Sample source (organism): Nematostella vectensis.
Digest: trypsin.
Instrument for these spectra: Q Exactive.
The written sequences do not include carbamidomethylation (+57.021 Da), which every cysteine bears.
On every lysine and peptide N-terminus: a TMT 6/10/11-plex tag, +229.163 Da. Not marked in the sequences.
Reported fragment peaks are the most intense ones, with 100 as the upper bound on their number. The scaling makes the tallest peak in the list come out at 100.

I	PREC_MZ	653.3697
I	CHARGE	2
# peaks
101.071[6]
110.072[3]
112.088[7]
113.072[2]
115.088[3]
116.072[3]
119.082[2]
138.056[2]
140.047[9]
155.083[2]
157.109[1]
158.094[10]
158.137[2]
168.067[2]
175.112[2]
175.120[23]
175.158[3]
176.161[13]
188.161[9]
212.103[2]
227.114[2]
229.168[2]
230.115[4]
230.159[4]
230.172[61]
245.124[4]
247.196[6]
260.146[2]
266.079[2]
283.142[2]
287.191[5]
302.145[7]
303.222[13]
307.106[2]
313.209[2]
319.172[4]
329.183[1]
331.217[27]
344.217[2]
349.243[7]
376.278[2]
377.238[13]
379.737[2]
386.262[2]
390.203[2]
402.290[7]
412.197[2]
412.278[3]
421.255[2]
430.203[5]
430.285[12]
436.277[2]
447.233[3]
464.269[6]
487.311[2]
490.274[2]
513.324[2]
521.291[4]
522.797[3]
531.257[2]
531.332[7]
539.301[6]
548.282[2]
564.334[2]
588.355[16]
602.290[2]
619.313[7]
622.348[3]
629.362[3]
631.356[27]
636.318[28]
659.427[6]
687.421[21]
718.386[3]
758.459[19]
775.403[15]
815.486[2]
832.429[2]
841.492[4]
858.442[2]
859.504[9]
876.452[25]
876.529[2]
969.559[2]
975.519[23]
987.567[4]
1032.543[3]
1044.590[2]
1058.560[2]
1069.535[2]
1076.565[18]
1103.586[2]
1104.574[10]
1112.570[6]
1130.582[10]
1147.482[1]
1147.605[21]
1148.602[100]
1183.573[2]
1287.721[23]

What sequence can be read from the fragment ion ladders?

Precursor m/z = 653.3697, charge = 2+, neutral mass = 1304.725 Da.

y series, read from the C-terminus, starting from water plus a proton (19.018):
y1 175.120: +156.102 = R
y3 319.172: +144.052 = possibly G + S
y4 447.233: +128.061 = Q
y5 548.282: +101.049 = T
y6 619.313: +71.031 = A
y7 718.386: +99.073 = V
y8 775.403: +57.017 = G
y9 876.452: +101.049 = T
y10 975.519: +99.067 = V
From the final y ion to the full peptide (MH+): 330.21 = T with the terminal +229.16

b series, N-terminal end first, starting from the mass of a proton (1.007):
b1 331.217: +330.210 = T with the terminal +229.16
b2 430.285: +99.068 = V
b3 531.332: +101.047 = T
b4 588.355: +57.023 = G
b5 687.421: +99.066 = V
b6 758.459: +71.038 = A
b7 859.504: +101.045 = T
b8 987.567: +128.063 = Q
b9 1044.590: +57.023 = G
Last b ion to MH+ minus water: 243.13 = possibly R + S

From b 1044.590, y 175.120 and the neutral mass: 87.03 = S

Matched to TVTGVATQGSR, 1304.725 Da calc.

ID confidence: 99%
Assigned peaks:
immonium Q 101.071
immonium R-NH3 112.088
y1-H2O 157.109
y1-NH3 158.094
y1 175.120
cleaved tag 230.172
y2-NH3 245.124
y3-NH3 302.145
a1 303.222
y3 319.172
internal TGVA 329.183
b1 331.217
a2 402.290
b2-H2O 412.278
y4-NH3 430.203
b2 430.285
y4 447.233
b3-H2O 513.324
b3 531.332
y5 548.282
b4 588.355
y6-NH3 602.290
y6 619.313
a5 659.427
b5 687.421
y7 718.386
b6 758.459
y8 775.403
b7-H2O 841.492
y9-H2O 858.442
b7 859.504
y9 876.452
b8-H2O 969.559
y10 975.519
b8 987.567
b9 1044.590